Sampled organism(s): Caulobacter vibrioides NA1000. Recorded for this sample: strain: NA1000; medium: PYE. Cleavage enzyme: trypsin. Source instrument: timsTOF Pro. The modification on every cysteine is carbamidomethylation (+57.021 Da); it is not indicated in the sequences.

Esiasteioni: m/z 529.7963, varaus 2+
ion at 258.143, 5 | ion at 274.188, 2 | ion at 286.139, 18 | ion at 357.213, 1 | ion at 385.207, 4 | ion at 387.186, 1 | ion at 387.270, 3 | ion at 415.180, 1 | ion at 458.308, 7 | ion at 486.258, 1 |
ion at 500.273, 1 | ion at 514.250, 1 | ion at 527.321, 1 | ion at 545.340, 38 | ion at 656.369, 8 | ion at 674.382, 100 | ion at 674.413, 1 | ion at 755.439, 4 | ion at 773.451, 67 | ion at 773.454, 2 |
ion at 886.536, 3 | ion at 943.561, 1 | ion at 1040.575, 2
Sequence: DGLVESALVR, probability 0.99
Mods: none
Share of listed intensity explained: 97%
Source protein: DUF2170 domain-containing protein (CCNA_02448, A0A0H3C934)
Residues: 87-96
Taxon: Caulobacter vibrioides
Labelled peaks: y6 = 674.382, y7 = 773.451, y5 = 545.340, b3 = 286.139, y6-H2O = 656.369, y4 = 458.308, a3 = 258.143, b4 = 385.207, y7-H2O = 755.439, y8 = 886.536, y3 = 387.270, y2 = 274.188, a4 = 357.213, b5 = 514.250, a5 = 486.258, y9 = 943.561, int. VESA = 387.186